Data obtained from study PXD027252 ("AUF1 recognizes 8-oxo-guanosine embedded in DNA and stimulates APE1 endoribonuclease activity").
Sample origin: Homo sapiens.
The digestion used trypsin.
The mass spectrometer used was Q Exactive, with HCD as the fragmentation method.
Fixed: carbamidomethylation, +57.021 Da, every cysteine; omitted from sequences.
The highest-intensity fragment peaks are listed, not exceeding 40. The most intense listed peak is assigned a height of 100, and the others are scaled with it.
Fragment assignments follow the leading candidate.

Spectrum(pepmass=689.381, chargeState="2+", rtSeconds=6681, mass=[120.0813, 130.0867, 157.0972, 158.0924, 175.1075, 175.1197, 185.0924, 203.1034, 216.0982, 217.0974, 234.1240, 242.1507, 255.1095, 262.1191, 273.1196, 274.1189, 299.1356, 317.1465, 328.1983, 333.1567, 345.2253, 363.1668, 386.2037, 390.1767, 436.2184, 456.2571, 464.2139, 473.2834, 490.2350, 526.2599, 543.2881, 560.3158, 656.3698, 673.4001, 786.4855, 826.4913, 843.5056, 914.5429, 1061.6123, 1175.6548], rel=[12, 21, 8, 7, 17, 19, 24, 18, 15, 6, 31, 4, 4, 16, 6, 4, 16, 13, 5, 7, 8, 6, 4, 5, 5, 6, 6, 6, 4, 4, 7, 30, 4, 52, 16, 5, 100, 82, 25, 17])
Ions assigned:
- 175.1197: y(1) +R
- 345.2253: y(3) +GL
- 473.2834: y(4) +Q
- 560.3158: y(5) +S
- 673.4001: y(6) +L
- 786.4855: y(7) +I
- 843.5056: y(8) +G
- 914.5429: y(9) +A
- 1061.6123: y(10) +F
- 1175.6548: y(11) +N
- 203.1034: b(2) +TT
- 317.1465: b(3) +N
- 464.2139: b(4) +F
- 158.0924: y(1)-NH3
- 328.1983: y(3)-NH3
- 456.2571: y(4)-NH3
- 543.2881: y(5)-NH3
- 656.3698: y(6)-NH3
- 185.0924: b(2)-H2O
- 299.1356: b(3)-H2O
- 175.1075: a(2)
- 436.2184: a(4)
- 216.0982: int(TN)
- 234.1240: int(NF-CO)
- 242.1507: int(AGI)
- 255.1095: int(SQG-H2O)
- 262.1191: int(NF)
- 273.1196: int(SQG)
- 333.1567: int(NFA)
- 363.1668: int(TNF)
- 386.2037: int(LSQG)
- 390.1767: int(NFAG)
- 120.0813: immonium F
Possible sequences:
1) TTNFAGILSQGLR 0.99
PTMs: none
Monoisotopic mass: 1376.7412 Da
Intensity explained: 92%
Bond coverage: 10 of 12
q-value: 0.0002
Protein: Poly [ADP-ribose] polymerase 1 (PARP1, P09874)
Location: 866-878
Observed mass: 1376.747 Da
Order not shown by the fragments: G11-L12